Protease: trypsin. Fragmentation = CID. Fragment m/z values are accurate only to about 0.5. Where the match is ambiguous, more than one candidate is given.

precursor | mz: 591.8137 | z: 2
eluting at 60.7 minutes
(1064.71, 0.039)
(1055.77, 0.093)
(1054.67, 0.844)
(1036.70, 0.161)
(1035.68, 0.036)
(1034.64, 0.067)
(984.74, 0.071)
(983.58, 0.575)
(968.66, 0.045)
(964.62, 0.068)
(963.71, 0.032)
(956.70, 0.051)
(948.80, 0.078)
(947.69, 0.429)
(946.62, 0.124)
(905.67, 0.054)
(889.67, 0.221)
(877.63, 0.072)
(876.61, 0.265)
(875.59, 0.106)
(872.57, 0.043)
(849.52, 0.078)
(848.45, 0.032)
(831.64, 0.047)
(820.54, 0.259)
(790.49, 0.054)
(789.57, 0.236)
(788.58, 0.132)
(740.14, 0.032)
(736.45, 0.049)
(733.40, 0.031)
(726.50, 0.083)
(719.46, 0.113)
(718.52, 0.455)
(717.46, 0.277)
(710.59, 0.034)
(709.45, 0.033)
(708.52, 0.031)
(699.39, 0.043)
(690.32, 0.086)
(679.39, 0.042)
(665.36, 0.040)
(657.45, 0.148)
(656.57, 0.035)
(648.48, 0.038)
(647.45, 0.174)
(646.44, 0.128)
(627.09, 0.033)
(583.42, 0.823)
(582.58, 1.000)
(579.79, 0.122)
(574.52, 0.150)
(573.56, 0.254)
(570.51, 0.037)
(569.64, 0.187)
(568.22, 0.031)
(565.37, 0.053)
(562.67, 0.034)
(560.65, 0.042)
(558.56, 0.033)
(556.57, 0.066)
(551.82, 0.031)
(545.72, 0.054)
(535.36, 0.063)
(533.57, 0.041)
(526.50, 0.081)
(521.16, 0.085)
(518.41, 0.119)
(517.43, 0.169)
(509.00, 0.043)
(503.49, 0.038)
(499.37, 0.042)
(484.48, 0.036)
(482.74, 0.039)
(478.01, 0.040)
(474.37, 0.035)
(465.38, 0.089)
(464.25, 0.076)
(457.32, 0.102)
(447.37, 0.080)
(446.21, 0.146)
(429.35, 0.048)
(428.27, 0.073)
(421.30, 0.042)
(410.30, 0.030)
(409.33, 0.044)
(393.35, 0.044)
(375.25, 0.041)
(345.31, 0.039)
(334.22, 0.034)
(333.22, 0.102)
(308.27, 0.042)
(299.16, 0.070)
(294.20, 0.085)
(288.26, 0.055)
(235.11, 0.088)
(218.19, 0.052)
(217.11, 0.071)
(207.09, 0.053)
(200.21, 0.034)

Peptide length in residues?
The peptide is 9 residues long.

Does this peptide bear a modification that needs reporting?
Negative.

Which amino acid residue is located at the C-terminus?
Lysine (K)

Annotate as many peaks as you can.
y2 +FK (294.20), y3 +Y (457.32), y5 +TV (657.45), y6 +Y (820.54), y7 +Y (983.58), y8 +A (1054.67), b2 +KA (200.21), b4 +YY (526.50), b6 +TV (726.50), b7 +Y (889.67), b8 +F (1036.70), b3-H2O (345.31), b6-H2O (708.52), b6-NH3 (709.45), b7-NH3 (872.57), precursor-H2O²⁺ (582.58), y7 13C (984.74), y8 13C (1055.77)

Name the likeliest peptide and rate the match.
KAYYTVYFK
Posterior probability: 99%
Alternative assignments: none

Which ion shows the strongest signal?
Peak at m/z 582.58, assigned precursor-H2O²⁺: the whole peptide after loss of water.

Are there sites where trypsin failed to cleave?
1 skipped, after K1.